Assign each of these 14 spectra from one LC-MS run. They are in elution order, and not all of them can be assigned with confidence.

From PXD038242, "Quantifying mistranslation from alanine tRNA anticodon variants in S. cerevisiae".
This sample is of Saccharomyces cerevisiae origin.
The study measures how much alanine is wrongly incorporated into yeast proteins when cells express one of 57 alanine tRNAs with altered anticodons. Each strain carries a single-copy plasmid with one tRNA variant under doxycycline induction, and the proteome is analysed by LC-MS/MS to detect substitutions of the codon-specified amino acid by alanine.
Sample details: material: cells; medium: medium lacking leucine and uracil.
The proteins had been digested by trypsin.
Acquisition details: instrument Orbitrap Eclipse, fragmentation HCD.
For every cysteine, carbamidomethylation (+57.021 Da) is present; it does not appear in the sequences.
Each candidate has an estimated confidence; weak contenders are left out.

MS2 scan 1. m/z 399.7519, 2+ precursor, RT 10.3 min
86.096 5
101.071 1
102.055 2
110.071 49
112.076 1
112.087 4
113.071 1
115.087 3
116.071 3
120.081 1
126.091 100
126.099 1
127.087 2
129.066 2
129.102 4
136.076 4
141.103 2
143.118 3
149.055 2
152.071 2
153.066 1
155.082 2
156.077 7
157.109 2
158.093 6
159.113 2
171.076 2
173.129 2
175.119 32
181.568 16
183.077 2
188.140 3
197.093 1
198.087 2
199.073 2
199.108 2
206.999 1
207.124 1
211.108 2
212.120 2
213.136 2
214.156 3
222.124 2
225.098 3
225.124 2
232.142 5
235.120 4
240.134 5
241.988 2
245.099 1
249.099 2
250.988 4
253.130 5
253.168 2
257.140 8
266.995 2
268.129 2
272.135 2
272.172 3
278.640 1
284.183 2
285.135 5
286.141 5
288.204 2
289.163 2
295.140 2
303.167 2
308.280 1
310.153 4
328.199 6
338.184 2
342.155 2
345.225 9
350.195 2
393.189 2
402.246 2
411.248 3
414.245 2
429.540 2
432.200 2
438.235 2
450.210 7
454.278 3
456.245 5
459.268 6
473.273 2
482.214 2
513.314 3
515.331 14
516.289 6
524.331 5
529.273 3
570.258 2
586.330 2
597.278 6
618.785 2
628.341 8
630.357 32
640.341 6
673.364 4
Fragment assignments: none
Top hit: none found

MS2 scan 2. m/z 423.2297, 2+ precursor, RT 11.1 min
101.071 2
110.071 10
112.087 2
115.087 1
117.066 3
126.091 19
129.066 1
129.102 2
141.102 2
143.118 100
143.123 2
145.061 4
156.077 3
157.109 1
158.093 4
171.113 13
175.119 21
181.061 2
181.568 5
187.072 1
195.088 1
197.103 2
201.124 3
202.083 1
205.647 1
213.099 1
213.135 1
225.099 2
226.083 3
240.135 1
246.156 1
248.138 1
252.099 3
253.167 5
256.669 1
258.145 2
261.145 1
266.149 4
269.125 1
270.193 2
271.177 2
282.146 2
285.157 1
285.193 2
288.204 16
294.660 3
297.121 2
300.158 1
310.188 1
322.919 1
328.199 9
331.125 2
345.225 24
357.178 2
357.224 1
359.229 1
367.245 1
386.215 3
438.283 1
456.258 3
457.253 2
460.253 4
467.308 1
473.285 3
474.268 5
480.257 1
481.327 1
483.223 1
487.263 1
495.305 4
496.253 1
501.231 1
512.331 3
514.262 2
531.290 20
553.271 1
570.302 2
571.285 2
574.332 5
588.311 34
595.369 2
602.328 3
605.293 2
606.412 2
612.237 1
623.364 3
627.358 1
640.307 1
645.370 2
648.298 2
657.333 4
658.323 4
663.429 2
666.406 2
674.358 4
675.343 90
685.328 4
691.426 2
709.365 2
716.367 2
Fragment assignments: 112.087: imm(R-NH3), 117.066: int(SG-CO), 126.091: imm(K(ac)-NH3), 143.118: a2, 145.061: int(SG), 157.109: y1-H2O, 158.093: y1-NH3, 171.113: b2, 175.119: y1, 187.072: int(GE), 201.124: int(IS), 202.083: int(SGG), 240.135: b3-H2O, 258.145: b3, 266.149: y4 2+, 282.146: int(EK[+42.0106]-H2O), 294.660: y5 2+, 300.158: int(EK[+42.0106]), 328.199: y2-NH3, 331.125: int(SGGE), 345.225: y2, 357.178: int(GEK[+42.0106]), 456.258: y3-H2O, 474.268: y3, 483.223: b6-H2O, 501.231: b6, 514.262: y4-NH3, 531.290: y4, 570.302: y5-H2O, 571.285: y5-NH3, 588.311: y5, 657.333: y6-H2O, 658.323: y6-NH3, 675.343: y6
Top hit: GISGGEK[+42.0106]R (prob. 80%); GLSGGEK[+42.0106]R (prob. 10%)

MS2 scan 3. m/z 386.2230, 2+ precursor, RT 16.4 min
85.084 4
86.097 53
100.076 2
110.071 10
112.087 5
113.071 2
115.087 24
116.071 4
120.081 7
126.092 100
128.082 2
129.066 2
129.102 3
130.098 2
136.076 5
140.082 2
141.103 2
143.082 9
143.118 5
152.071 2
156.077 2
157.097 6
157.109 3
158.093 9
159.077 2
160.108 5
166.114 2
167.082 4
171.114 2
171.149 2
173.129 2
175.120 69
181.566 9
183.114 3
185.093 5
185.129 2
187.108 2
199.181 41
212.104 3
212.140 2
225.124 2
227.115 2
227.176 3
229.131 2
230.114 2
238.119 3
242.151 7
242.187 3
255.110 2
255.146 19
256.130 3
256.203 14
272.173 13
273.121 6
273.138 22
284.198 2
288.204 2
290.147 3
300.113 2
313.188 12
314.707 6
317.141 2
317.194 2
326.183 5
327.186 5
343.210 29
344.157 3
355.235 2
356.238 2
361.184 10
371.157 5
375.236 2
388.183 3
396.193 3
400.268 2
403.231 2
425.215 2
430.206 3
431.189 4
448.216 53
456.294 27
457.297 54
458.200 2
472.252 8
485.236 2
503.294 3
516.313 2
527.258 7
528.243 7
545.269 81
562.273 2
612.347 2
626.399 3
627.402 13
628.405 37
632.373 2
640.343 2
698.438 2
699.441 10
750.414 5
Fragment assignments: 86.097: imm(L/I), 112.087: imm(R-NH3), 157.109: y1-H2O, 158.093: y1-NH3, 175.120: y1, 199.181: a2, 227.176: b2, 238.119: int(PSA-H2O), 256.130: int(PSA), 273.121: y2-NH3, 273.138: y5 2+, 290.147: y2, 344.157: y3-NH3, 361.184: y3, 371.157: int(PSAD), 430.206: y4-H2O, 431.189: y4-NH3, 448.216: y4, 527.258: y5-H2O, 528.243: y5-NH3, 545.269: y5, 640.343: y6-H2O
Top hit: IIPSADR (prob. 90%)
Mods: none | Precursor mass error: +3.6 ppm | Bonds covered: 5 of 6 | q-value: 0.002 | From protein: Nucleoporin NUP82 (NUP82, P40368) | Position in protein: 506-512 | Stretches of unproven order: none

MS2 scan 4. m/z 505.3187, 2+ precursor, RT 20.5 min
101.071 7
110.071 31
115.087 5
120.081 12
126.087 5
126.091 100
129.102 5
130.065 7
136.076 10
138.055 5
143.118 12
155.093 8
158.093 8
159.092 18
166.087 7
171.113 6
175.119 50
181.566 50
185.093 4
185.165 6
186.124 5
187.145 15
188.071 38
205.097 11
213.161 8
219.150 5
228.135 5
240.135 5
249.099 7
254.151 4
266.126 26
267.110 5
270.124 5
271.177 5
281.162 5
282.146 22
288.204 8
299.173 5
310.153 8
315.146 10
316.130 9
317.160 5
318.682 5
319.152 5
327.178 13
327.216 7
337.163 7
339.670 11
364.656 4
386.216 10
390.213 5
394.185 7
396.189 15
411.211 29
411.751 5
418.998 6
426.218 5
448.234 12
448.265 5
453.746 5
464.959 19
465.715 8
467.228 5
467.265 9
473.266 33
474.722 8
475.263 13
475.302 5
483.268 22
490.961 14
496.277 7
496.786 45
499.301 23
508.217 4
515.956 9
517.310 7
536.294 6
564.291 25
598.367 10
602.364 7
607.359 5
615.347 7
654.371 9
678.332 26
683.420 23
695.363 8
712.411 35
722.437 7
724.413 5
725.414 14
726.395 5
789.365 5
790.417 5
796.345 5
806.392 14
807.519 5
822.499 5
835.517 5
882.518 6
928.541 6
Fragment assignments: 101.071: imm(Q), 126.091: imm(K(ac)-NH3), 143.118: a2, 158.093: y1-NH3, 171.113: b2, 175.119: y1, 271.177: y2-NH3, 288.204: y2, 327.216: b3, 411.751: y6-NH3 2+, 683.420: y5, 722.437: b6, 807.519: a7, 822.499: y6-NH3, 835.517: b7
Top hit: AVRPQK[+42.0106]LR (prob. 35%)

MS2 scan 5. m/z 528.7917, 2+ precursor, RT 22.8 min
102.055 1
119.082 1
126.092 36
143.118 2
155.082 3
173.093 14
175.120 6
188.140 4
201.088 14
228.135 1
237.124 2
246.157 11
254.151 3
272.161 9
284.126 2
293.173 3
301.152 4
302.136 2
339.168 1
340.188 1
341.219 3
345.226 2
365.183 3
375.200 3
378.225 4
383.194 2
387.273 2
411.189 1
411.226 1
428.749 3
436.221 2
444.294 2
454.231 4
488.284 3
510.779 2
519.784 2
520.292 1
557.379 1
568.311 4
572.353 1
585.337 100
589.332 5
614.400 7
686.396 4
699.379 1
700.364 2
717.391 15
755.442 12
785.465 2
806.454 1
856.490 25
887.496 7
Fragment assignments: 102.055: imm(E), 126.092: imm(K(ac)-NH3), 143.118: imm(K(ac)), 173.093: a2, 175.120: y1, 201.088: b2, 246.157: y2, 254.151: int(TK[+42.0106]-H2O), 272.161: int(TK[+42.0106]), 284.126: b3-H2O, 293.173: y5 2+, 302.136: b3, 340.188: int(PLE), 375.200: y3, 378.225: y6 2+, 411.226: int(PLEA), 428.749: y7 2+, 454.231: b4-H2O, 488.284: y4, 519.784: parent-H2O 2+, 568.311: y5-NH3, 585.337: y5, 755.442: y6, 856.490: y7
Top hit: AETK[+42.0106]PLEAR (prob. 98%)
Mods: acetylation on K4 | Precursor mass error: +7.3 ppm | Bonds covered: 7 of 8 | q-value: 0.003 | From protein: Saccharopine dehydrogenase [NAD(+), L-lysine-forming] (LYS1, P38998) | Position in protein: 10-18 | Stretches of unproven order: A1-E2

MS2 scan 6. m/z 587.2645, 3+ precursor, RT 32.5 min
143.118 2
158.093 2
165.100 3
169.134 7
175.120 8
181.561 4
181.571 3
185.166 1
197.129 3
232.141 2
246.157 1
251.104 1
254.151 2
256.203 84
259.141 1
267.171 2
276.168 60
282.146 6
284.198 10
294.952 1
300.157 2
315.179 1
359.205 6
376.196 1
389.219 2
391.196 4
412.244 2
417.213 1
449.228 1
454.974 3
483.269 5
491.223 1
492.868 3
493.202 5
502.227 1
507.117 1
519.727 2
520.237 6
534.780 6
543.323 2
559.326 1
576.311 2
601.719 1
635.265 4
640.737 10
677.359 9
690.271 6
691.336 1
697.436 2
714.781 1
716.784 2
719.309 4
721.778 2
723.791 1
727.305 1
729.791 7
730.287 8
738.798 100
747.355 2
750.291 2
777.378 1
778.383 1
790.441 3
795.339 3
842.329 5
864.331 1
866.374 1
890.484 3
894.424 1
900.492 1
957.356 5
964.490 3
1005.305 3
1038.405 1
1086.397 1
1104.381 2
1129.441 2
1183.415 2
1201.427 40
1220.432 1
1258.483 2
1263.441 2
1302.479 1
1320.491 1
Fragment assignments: none
Top hit: not identified

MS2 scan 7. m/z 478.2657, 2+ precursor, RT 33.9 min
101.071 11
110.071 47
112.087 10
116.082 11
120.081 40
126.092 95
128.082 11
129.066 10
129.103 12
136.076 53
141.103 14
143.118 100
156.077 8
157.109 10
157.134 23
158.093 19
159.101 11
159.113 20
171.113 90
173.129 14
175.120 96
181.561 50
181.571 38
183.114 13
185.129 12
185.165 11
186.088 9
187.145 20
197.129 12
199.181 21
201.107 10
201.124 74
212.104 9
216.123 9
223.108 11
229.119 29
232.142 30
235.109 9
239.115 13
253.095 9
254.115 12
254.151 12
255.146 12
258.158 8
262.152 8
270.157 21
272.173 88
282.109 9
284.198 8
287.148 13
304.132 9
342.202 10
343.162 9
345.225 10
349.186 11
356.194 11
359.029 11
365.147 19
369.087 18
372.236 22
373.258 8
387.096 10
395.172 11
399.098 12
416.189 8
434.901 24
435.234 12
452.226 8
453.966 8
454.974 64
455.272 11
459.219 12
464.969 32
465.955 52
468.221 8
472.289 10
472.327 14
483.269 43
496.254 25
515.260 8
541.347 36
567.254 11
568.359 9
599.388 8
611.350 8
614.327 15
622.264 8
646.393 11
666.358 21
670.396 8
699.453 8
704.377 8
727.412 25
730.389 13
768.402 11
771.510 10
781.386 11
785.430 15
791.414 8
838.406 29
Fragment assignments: 101.071: imm(Q), 112.087: imm(R-NH3), 157.109: y1-H2O, 158.093: y1-NH3, 175.120: y1, 201.124: a2, 229.119: b2, 255.146: y2-NH3, 272.173: y2, 342.202: b3, 515.260: y4, 614.327: y5, 727.412: y6
Top hit: DILVQDPR (prob. 70%)

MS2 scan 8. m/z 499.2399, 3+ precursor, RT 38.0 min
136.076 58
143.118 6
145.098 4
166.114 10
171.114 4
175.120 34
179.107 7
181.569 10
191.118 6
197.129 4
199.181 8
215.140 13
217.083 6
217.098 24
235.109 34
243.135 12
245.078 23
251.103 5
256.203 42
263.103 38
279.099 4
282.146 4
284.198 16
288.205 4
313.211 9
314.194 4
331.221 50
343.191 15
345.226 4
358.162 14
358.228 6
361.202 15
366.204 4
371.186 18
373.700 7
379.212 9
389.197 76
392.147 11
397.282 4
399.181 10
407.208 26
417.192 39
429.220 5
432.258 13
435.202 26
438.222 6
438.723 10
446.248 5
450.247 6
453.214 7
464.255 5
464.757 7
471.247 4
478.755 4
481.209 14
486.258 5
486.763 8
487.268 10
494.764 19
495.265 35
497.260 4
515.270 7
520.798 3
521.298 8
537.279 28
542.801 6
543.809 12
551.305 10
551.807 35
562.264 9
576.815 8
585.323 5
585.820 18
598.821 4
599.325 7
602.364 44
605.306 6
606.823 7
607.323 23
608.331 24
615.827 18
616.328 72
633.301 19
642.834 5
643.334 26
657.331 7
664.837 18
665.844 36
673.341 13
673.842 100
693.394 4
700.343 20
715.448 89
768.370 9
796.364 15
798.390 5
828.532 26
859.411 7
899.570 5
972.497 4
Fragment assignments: 136.076: imm(Y), 175.120: y1, 450.247: y3, 537.279: y4, 562.264: b4, 605.306: a5, 633.301: b5, 700.343: y5, 768.370: a6, 796.364: b6
Top hit: FREEAYYSQFR (prob. 70%)

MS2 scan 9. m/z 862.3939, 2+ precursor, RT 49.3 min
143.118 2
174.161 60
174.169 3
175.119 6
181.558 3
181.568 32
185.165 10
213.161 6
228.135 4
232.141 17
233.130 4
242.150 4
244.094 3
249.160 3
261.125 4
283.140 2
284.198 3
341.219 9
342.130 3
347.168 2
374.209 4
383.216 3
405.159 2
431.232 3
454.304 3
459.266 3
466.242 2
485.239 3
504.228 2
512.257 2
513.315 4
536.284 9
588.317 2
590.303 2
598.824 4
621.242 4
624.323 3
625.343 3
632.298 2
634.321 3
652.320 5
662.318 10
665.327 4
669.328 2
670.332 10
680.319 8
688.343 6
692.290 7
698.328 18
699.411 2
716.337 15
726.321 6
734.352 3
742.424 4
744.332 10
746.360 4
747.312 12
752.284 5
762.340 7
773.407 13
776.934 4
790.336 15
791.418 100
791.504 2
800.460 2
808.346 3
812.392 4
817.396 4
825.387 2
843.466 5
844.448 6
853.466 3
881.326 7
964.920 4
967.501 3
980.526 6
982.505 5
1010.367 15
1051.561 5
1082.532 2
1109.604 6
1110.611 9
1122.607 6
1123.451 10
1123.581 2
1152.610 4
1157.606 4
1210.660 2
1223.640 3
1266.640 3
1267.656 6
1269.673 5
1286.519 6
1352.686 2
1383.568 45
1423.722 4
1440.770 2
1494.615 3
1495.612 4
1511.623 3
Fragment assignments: none
Top hit: no peptide assigned

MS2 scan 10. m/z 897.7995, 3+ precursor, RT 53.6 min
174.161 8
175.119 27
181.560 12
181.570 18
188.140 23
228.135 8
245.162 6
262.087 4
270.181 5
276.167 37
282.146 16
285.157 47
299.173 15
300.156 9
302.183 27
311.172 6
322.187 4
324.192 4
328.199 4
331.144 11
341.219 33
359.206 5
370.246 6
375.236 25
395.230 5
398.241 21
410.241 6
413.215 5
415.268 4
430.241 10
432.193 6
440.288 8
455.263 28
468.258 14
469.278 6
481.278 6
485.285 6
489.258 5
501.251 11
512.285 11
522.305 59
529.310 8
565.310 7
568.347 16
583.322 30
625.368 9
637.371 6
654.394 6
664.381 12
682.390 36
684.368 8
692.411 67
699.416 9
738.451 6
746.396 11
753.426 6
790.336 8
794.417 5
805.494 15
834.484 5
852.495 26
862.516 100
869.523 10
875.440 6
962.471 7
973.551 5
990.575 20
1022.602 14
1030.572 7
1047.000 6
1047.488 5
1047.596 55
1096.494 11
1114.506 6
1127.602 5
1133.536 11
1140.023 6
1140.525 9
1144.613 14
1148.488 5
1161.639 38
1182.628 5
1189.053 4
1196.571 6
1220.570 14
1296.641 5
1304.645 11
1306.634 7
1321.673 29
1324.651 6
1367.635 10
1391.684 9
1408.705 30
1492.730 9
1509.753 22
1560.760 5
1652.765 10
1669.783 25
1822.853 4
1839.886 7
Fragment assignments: none
Top hit: not identified

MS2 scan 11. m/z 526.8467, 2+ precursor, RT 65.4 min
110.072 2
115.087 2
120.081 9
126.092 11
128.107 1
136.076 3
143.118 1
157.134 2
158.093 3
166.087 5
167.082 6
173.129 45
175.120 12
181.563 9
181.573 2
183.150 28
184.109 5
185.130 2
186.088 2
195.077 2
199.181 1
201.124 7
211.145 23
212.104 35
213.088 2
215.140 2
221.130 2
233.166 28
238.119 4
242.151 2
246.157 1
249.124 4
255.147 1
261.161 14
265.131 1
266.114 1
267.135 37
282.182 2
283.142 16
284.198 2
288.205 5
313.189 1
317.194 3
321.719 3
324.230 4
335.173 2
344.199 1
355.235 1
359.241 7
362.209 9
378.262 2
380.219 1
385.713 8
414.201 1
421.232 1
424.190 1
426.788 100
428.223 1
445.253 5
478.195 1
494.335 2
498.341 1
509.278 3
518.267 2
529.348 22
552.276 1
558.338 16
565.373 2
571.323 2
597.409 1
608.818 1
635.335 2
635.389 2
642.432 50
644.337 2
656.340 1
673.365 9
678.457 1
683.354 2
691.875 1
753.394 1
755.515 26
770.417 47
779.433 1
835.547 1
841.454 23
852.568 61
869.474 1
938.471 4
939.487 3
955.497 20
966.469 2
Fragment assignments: 126.092: imm(K(ac)-NH3), 143.118: imm(K(ac)), 157.134: int(AI-CO), 158.093: y1-NH3, 173.129: a2, 175.120: y1, 183.150: int(IP-CO), 185.130: int(AI), 201.124: b2, 211.145: int(IP), 242.151: int(K[+42.0106]A), 284.198: int(IK[+42.0106]), 288.205: y2, 321.719: y5 2+, 324.230: int(IPL), 355.235: int(IK[+42.0106]A), 359.241: y3, 378.262: y6 2+, 426.788: y7 2+, 494.335: int(PLIK[+42.0106]), 529.348: y4, 565.373: int(PLIK[+42.0106]A), 642.432: y5, 678.457: int(PLIK[+42.0106]AI), 755.515: y6, 835.547: y7-NH3, 852.568: y7
Top hit: SIPLIK[+42.0106]AIR (prob. 98%)
Mods: acetylation on K6 | Precursor mass error: +3.3 ppm | Bonds covered: 7 of 8 | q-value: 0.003 | From protein: Folic acid synthesis protein FOL1 (FOL1, P53848) | Position in protein: 573-581 | Stretches of unproven order: S1-I2

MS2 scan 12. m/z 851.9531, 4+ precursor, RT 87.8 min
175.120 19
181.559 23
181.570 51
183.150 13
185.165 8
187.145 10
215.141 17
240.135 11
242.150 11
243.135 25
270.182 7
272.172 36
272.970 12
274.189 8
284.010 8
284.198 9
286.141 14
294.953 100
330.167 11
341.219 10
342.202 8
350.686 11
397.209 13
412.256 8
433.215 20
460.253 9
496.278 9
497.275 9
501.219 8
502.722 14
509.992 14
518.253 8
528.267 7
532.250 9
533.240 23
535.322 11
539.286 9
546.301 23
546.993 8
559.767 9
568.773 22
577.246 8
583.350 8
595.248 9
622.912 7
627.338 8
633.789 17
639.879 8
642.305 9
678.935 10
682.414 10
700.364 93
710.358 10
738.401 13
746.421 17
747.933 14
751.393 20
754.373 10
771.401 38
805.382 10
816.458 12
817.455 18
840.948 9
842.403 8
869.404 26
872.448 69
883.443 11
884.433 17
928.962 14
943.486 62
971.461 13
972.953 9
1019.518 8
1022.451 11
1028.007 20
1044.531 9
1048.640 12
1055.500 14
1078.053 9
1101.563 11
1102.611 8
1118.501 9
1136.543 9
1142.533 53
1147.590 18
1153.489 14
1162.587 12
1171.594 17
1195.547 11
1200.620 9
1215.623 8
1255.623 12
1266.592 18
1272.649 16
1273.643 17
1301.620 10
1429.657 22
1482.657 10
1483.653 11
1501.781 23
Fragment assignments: none
Top hit: unknown

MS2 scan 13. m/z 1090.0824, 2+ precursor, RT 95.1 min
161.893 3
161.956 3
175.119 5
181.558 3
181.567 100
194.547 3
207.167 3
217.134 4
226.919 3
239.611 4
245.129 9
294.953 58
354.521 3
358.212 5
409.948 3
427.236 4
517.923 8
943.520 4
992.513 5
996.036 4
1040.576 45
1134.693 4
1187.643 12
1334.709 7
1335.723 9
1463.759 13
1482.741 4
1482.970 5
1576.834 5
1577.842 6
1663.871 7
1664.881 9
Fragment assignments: 175.119: y1, 358.212: int(PFI), 943.520: y8, 992.513: b9, 1040.576: y9, 1187.643: y10, 1334.709: y11, 1335.723: y11 iso1, 1463.759: y12, 1576.834: y13, 1577.842: y13 iso1, 1663.871: y14, 1664.881: y14 iso1
Top hit: ASPFISLEFFPPK[+42.0106]TELGTR (prob. 90%)
Mods: acetylation on K13 | Precursor mass error: +6.5 ppm | Bonds covered: 8 of 18 | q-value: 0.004 | From protein: Methylenetetrahydrofolate reductase 1 (MET12, P46151) | Position in protein: 11-29 | Stretches of unproven order: A1-I5, P12-T18

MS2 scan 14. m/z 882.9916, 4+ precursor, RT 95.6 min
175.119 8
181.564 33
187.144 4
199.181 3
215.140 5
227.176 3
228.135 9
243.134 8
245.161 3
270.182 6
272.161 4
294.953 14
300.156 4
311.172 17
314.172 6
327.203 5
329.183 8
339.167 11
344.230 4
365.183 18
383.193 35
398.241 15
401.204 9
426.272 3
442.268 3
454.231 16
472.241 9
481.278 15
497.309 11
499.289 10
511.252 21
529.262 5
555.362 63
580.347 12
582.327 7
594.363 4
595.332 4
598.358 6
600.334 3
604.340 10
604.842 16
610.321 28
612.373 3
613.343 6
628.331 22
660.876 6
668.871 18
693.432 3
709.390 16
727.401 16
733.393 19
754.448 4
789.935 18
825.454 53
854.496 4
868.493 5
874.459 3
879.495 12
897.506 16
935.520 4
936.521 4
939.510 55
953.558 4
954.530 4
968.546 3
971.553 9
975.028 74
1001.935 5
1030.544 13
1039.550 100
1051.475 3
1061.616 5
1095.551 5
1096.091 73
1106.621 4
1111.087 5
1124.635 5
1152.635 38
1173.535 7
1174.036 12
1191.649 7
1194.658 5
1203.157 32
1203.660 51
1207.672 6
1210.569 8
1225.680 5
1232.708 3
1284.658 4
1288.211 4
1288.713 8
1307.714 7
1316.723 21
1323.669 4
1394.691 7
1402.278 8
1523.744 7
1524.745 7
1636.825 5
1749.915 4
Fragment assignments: none
Top hit: not identified